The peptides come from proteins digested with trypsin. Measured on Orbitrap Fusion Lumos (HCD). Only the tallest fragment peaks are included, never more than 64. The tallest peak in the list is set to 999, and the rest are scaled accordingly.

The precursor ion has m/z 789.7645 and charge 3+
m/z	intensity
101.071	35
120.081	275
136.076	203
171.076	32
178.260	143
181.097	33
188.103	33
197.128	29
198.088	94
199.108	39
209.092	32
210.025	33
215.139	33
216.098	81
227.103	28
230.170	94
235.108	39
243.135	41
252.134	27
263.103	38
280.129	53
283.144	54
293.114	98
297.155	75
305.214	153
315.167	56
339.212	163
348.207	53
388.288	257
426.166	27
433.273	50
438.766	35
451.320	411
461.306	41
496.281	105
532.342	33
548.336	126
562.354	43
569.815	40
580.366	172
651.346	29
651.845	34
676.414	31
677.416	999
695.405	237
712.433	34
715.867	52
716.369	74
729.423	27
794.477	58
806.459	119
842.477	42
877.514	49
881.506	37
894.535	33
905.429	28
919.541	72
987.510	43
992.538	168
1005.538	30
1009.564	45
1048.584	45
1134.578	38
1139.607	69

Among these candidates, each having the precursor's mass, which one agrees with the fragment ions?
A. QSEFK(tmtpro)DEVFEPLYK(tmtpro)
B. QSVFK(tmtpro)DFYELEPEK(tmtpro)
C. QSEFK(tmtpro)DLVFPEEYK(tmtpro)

Choice B (QSVFK(tmtpro)DFYELEPEK(tmtpro)).

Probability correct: 99%
Fragment assignments:
- a1, 101.071
- immonium F, 120.081
- immonium Y, 136.076
- a2, 188.103
- b2-H2O, 198.088
- int EP-CO, 199.108
- int EP-H2O, 209.092
- int EL-CO, 215.139
- b2, 216.098
- int EP, 227.103
- int DF-CO, 235.108
- int EL, 243.135
- int DF, 263.103
- int YE, 293.114
- b3-H2O, 297.155
- intact tag, 305.214
- b3, 315.167
- y3²⁺, 339.212
- int DFY, 426.166
- b5-H2O²⁺, 438.766
- y1, 451.320
- b6-H2O²⁺, 496.281
- int K(tmtpro)D, 548.336
- y2-H2O, 562.354
- b7-H2O²⁺, 569.815
- y2, 580.366
- b8-H2O²⁺, 651.346
- b8-NH3²⁺, 651.845
- y3, 677.416
- int FK(tmtpro)D, 695.405
- b9-H2O²⁺, 715.867
- b9-H2O²⁺ isotope, 716.369
- int VFK(tmtpro)D, 794.477
- y4, 806.459
- int FK(tmtpro)DF, 842.477
- b5-NH3, 877.514
- b5, 894.535
- y5, 919.541
- b6-NH3, 992.538
- b6, 1009.564
- y6, 1048.584
- b7-NH3, 1139.607